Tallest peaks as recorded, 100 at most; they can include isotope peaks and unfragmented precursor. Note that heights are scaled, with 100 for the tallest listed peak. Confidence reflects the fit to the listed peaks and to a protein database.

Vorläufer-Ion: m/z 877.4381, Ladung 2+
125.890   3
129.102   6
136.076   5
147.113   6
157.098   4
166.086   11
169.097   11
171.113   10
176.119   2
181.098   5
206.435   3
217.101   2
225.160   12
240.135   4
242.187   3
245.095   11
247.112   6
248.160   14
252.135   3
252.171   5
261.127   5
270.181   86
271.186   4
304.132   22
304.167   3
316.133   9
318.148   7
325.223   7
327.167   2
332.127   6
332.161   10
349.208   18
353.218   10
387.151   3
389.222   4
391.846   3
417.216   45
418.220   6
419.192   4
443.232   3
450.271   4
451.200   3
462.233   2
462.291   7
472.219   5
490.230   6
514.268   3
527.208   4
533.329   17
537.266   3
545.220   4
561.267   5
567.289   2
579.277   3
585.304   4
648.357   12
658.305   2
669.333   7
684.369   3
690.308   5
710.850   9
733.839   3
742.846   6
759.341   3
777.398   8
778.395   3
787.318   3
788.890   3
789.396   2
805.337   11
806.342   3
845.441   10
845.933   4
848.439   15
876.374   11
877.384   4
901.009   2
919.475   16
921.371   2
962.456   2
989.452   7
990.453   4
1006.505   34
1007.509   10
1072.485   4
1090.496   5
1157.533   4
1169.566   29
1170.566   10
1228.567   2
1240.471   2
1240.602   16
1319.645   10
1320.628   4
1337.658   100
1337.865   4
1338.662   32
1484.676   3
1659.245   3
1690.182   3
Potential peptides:
#1 LGVM[Oxidation]PAYSAAEDALTTK (confidence 99%)
Monoisotopic mass: 1752.8604 Da
Mass error: +0.7 ppm
Matched intensity: 77%
Backbone bonds with an ion: 15 of 16
Species: Homo sapiens
Residues whose order the peaks leave open: L1-G2
Annotation:
y13 1337.66
b3 270.18
b4 417.22
y10 1006.51
y13 13C 1338.66
y11 1169.57
internal-GVM[Oxidation] 304.13
y3 349.21
y5 533.33
y12 1240.60
y9 919.48
y8 848.44
y2 248.16
y6 648.36
internal-PA 169.10
internal-M[Oxidation]P 245.10
internal-PAY 332.16
parent-CH4SO++ 845.44
y13-H2O 1319.65
b2 171.11
b4-CH4SO 353.22
y10 13C 1007.51
y11 13C 1170.57
y14-CH4SO++ 710.85
internal-M[Oxidation]PA 316.13
y7 777.40
y13++ 669.33
y4 462.29
b4 13C 418.22
y1 147.11
internal-PAYSA 490.23
y14++ 742.85
internal-VM[Oxidation] 247.11
y1-H2O 129.10
b3-H2O 252.17
internal-PAYSAA 561.27
imm Y 136.08
internal-GV 157.10
a4 389.22
b3 13C 271.19
b5-CH4SO 450.27
b6 585.30
internal-PAYS 419.19
y13-NH3 1320.63
b7-CH4SO 684.37
y7 13C 778.40
b5 514.27
internal-AAED 387.15
a3 242.19
y14-H2O++ 733.84
internal-M[Oxidation]P-CO 217.10

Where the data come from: Taxon: Homo sapiens. The sample: clinical group: histologically normal; time: adult; material: retina; extract: basic reversed-phase peptide fractionation; method: basic reversed-phase fractionation, LTQ Orbitrap Elite; fraction: 16. Fragmented using HCD.